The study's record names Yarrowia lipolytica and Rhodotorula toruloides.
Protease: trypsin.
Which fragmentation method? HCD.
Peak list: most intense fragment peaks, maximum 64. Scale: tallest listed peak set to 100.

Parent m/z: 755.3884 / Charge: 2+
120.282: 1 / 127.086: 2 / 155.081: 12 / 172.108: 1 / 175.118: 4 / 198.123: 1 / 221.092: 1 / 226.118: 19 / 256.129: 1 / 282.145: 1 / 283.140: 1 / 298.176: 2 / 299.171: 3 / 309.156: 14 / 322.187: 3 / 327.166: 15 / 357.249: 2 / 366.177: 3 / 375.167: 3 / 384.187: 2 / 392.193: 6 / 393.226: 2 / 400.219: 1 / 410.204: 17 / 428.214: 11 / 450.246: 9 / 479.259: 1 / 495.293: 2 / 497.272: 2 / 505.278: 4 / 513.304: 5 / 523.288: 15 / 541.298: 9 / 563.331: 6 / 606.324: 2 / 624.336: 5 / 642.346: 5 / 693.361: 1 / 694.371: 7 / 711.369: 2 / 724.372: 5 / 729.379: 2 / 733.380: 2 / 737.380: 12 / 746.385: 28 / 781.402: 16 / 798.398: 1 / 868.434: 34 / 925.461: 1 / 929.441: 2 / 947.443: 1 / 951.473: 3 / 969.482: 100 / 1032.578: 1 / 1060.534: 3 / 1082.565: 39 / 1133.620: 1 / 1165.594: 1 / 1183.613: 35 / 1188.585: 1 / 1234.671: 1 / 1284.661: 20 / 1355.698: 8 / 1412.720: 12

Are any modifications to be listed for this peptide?
No modifications to list.

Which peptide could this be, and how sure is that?
PGATTITSSMLGAFR, 99%

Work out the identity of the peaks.
127.086 (a2+); 155.081 (b2+); 175.118 (y1+); 198.123 (a3+); 226.118 (b3+); 299.171 (a4+); 309.156 (b4-H2O+); 322.187 (y2+); 327.166 (b4+); 393.226 (y3+); 400.219 (a5+); 410.204 (b5-H2O+); 428.214 (b5+); 450.246 (y4+); 513.304 (a6+); 523.288 (b6-H2O+); 541.298 (b6+); 563.331 (y5+); 624.336 (b7-H2O+); 642.346 (b7+); 694.371 (y6+); 711.369 (b8-H2O+); 729.379 (b8+); 746.385 (parent-H2O++); 781.402 (y7+); 798.398 (b9-H2O+); 868.434 (y8+); 929.441 (b10-H2O+); 947.443 (b10+); 951.473 (y9-H2O+); 969.482 (y9+); 1060.534 (b11+); 1082.565 (y10+); 1165.594 (y11-H2O+); 1183.613 (y11+); 1188.585 (b13+); 1284.661 (y12+); 1355.698 (y13+); 1412.720 (y14+)